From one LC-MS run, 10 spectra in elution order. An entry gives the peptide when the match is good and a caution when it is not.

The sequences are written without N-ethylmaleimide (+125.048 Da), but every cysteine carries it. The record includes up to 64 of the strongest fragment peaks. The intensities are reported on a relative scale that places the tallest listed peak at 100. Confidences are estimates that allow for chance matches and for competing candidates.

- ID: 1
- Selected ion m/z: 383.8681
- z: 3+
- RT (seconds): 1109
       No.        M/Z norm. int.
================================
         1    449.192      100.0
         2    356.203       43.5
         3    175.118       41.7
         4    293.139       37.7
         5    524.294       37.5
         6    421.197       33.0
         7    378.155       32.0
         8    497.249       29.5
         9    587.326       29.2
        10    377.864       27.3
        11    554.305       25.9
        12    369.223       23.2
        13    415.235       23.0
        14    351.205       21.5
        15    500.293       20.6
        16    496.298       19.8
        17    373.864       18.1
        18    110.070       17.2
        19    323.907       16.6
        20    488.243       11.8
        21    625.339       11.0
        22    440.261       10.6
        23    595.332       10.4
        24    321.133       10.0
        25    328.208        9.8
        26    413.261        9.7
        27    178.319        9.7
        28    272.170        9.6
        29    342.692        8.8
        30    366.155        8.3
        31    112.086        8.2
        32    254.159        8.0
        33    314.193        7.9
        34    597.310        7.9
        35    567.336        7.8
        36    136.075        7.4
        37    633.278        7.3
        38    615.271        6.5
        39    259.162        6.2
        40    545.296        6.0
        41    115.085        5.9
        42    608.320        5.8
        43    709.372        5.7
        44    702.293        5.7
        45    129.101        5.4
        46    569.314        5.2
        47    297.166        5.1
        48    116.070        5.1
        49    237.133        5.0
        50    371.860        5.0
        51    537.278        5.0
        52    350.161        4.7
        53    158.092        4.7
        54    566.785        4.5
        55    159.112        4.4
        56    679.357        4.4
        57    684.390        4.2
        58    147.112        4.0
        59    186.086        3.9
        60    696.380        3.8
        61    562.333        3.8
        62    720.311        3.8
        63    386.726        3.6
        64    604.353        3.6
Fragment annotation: none
Top candidate: no reliable match

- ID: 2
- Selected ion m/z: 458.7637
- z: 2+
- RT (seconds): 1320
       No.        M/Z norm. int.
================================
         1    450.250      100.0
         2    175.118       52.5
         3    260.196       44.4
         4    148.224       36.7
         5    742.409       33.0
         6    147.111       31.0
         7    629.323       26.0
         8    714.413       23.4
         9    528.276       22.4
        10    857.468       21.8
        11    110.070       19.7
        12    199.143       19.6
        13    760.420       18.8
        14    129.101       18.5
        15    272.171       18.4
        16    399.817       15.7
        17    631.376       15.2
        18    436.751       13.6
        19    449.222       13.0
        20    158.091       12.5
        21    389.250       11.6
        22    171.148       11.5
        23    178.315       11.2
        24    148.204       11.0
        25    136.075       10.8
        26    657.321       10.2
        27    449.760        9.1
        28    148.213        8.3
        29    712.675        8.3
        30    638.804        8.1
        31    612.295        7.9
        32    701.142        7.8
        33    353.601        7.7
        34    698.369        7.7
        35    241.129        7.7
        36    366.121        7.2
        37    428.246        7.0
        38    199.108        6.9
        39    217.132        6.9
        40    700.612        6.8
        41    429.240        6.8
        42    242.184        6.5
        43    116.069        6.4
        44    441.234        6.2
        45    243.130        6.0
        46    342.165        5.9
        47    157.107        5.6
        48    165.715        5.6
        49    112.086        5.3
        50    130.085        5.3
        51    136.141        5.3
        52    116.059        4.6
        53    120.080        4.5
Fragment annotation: parent-NH3^2 at 450.250 | y1 at 175.118 | b6 at 742.409 | b5 at 629.323 | a6 at 714.413 | b4 at 528.276 | y6 at 760.420 | y5 at 631.376 | y1-NH3 at 158.091 | y3 at 389.250 | parent-H2O^2 at 449.760 | b5-NH3 at 612.295 | y1-H2O at 157.107 | imm R-NH3 at 112.086
Top candidate: RELETLR, 80%

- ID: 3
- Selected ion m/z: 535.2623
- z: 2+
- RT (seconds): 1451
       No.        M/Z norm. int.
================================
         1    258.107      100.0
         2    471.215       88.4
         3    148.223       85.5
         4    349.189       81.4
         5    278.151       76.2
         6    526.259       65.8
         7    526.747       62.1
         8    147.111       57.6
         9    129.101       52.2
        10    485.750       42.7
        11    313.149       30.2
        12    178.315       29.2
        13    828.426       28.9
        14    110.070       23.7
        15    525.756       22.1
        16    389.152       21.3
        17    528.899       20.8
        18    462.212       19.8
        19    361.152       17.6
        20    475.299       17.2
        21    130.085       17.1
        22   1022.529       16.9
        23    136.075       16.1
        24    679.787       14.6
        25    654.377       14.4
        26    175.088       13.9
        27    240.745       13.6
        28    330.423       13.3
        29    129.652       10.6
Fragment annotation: none
Top candidate: none found

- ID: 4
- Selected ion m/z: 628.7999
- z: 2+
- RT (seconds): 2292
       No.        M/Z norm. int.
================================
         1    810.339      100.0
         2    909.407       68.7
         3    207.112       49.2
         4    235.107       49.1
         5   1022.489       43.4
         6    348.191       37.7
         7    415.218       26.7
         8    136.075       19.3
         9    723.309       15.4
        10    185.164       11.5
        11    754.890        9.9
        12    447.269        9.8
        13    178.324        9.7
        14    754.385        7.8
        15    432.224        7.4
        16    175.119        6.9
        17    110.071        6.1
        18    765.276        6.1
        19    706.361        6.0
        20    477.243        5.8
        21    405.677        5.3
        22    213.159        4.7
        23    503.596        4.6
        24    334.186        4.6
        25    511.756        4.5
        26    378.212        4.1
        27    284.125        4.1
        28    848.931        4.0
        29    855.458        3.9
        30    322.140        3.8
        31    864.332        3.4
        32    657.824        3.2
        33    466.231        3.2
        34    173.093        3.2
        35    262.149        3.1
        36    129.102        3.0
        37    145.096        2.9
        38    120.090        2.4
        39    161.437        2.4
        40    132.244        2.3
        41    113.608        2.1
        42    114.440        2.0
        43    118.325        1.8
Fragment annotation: none
Top candidate: unidentified

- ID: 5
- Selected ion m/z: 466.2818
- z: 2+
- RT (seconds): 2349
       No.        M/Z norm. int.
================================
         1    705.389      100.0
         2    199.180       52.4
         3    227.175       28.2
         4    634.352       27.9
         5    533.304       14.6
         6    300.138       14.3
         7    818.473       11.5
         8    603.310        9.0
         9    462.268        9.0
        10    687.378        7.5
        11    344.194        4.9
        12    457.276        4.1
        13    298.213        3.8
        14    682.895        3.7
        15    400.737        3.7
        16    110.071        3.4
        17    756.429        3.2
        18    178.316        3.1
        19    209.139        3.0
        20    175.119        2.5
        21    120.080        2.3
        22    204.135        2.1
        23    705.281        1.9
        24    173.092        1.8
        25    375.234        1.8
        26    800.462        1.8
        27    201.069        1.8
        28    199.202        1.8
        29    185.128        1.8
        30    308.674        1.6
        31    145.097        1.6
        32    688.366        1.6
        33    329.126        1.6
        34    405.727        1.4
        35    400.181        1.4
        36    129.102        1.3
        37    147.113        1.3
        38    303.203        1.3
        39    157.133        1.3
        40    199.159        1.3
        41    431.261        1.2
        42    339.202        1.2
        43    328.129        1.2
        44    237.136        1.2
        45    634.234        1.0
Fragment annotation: y7 at 705.389 | a2 at 199.180 | b2 at 227.175 | y6 at 634.352 | y5 at 533.304 | y8 at 818.473 | y4 at 462.268 | y7-H2O at 687.378 | y7-H2O^2 at 344.194 | parent-H2O^2 at 457.276 | b3 at 298.213 | y8-H2O^2 at 400.737 | y1 at 175.119 | internal-AT at 173.092 | y3 at 375.234 | y8-H2O at 800.462 | internal-LA at 185.128 | y6-H2O^2 at 308.674 | internal-AT-CO at 145.097 | y7-NH3 at 688.366 | internal-LA-CO at 157.133
Top candidate: LLATASSLR, 99%
Molecular formula: C40H74N12O13
Calculated monoisotopic mass: 930.5498 Da
Error: -0.8 ppm
Cleavages seen: 7 of 8

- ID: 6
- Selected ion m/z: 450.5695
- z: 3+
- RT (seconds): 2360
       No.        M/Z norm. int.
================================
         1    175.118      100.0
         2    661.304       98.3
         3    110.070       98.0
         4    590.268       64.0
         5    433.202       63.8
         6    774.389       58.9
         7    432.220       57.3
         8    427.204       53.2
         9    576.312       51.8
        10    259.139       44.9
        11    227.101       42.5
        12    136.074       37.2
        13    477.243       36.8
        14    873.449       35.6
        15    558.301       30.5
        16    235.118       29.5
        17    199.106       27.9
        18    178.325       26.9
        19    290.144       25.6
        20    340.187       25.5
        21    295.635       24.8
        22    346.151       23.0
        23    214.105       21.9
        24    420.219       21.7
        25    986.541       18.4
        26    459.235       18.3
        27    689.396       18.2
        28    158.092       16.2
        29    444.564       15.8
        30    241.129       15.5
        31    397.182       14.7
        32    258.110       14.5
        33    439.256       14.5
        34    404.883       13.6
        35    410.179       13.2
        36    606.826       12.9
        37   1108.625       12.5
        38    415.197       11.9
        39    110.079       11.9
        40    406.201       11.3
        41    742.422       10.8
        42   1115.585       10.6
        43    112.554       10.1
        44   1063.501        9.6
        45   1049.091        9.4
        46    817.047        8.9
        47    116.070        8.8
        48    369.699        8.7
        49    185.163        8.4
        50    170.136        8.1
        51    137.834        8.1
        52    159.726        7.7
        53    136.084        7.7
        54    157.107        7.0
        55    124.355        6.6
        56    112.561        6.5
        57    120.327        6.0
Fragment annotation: none
Top candidate: no confident match

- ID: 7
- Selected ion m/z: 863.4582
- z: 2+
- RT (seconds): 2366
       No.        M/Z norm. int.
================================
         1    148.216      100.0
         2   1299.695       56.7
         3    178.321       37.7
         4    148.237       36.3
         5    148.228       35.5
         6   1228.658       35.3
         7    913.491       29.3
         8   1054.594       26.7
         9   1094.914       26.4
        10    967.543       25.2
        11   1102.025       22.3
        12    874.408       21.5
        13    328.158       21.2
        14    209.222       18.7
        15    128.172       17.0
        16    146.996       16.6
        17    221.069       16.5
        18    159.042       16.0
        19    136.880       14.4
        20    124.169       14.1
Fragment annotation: y14 at 1299.695 | y13 at 1228.658 | y11 at 1054.594
Top candidate: ANAAVASSSPAINGTAPVK, 90%
Molecular formula: C73H124N22O26
Calculated monoisotopic mass: 1724.9057 Da
Error: -2.2 ppm
Cleavages seen: 3 of 18
Protein match: Spliceosome associated protein (FGENESH: predicted gene_4.217, A0A0K3CDF8)

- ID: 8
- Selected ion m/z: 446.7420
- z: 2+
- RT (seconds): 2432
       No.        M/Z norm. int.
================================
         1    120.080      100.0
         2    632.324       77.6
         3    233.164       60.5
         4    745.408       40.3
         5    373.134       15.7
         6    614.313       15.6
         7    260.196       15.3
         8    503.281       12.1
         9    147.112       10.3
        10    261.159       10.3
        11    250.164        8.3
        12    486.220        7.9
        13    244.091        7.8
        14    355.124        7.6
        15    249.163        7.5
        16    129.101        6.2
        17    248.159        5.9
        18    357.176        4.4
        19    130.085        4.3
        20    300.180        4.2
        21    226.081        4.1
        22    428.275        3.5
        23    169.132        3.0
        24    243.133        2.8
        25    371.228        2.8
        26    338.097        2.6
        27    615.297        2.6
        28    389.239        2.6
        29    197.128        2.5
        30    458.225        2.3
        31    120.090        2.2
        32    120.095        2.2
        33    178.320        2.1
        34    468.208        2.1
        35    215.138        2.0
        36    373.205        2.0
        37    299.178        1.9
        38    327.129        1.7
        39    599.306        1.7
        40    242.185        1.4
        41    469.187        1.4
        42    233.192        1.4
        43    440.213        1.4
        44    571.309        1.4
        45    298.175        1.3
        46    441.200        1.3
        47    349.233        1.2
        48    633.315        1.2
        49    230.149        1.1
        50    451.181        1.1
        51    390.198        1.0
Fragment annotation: imm F at 120.080 | y5 at 632.324 | a2 at 233.164 | y6 at 745.408 | internal-ENE at 373.134 | y5-H2O at 614.313 | y2 at 260.196 | y4 at 503.281 | y1 at 147.112 | b2 at 261.159 | internal-LENE at 486.220 | internal-EN at 244.091 | internal-ENE-H2O at 355.124 | y1-H2O at 129.101 | internal-LEN at 357.176 | y1-NH3 at 130.085 | internal-EN-H2O at 226.081 | internal-LE at 243.133 | y3-H2O at 371.228 | y5-NH3 at 615.297 | y3 at 389.239 | internal-LE-CO at 215.138 | y6^2 at 373.205 | y2-H2O at 242.185 | b3 at 390.198
Top candidate: FLENEIK, 95%
Molecular formula: C41H65N9O13
Calculated monoisotopic mass: 891.4702 Da
Error: -0.8 ppm
Cleavages seen: 6 of 6

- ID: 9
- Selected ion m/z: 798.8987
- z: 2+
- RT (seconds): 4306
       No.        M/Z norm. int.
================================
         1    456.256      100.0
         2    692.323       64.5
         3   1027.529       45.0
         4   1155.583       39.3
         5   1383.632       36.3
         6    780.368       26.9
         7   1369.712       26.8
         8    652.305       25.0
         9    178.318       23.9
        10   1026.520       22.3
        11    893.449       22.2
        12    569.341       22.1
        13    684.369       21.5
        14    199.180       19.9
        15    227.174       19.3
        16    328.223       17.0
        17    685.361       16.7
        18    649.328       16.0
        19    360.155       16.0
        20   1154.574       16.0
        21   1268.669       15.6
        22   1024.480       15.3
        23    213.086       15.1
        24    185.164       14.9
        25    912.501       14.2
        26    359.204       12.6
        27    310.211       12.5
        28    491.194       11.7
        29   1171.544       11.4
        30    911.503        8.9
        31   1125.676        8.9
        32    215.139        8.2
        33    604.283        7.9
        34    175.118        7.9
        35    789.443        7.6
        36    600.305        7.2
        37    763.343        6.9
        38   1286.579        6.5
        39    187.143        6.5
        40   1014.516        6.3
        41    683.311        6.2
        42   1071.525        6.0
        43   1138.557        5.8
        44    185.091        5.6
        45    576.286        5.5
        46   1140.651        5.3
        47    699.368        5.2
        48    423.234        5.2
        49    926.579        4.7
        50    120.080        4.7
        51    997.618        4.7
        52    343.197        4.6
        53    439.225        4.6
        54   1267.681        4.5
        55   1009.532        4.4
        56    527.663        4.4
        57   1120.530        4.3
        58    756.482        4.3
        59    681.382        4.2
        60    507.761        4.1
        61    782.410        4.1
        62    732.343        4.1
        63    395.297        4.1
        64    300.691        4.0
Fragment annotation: none
Top candidate: unknown

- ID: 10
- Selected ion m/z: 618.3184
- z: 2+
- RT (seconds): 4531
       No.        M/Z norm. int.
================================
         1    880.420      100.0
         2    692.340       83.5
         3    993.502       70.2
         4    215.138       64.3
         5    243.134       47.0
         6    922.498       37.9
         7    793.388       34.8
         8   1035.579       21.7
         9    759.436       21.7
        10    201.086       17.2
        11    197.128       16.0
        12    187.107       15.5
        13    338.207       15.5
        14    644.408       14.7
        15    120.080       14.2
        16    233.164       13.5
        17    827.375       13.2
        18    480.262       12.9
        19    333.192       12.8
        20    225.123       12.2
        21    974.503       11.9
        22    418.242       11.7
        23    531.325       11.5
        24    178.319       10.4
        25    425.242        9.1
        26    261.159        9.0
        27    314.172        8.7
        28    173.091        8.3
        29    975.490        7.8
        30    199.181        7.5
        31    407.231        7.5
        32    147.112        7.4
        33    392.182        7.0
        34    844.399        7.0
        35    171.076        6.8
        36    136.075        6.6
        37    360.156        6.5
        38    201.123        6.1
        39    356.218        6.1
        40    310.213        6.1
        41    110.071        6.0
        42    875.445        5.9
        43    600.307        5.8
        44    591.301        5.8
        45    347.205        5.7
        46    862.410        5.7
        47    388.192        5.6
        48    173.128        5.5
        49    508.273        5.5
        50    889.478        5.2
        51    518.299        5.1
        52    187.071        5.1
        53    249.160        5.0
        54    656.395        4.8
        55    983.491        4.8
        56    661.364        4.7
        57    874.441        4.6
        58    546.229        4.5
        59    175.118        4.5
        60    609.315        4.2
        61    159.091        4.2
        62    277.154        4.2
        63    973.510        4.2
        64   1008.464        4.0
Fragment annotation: y7 at 880.420 | y5 at 692.340 | y8 at 993.502 | a2 at 215.138 | b2 at 243.134 | y6 at 793.388 | b3-H2O at 338.207 | imm F at 120.080 | y3 at 480.262 | y2 at 333.192 | b2-H2O at 225.123 | b4-H2O at 425.242 | y8-H2O at 975.490 | y1 at 147.112 | internal-PDF at 360.156 | internal-LS at 201.123 | b3 at 356.218 | y7-H2O at 862.410 | y6-H2O^2 at 388.192 | internal-LS-CO at 173.128 | parent-H2O^2 at 609.315 | imm W at 159.091
Top candidate: ELLSTPDFWK, 99%
Molecular formula: C59H86N12O17
Calculated monoisotopic mass: 1234.6234 Da
Error: -0.9 ppm
Cleavages seen: 7 of 9
Apparently also in the isolation window: AEIYDLLAATR, 2+, precursor 618.33. Ions: y1 at 175.118 | b2 at 201.086 | b3 at 314.172 | y3 at 347.205 | y4 at 418.242 | y5 at 531.325 | y6 at 644.408 | y7 at 759.436 | y8 at 922.498 | y9 at 1035.579

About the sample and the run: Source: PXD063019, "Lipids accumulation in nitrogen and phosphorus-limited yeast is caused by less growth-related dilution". Species in the dataset: Yarrowia lipolytica and Rhodotorula toruloides. Experimental condition: strain: IFO0880; material: cells; method: label-free data-dependent acquisition, Orbitrap Fusion Lumos. Digestion was done with trypsin. Fragmentation | HCD.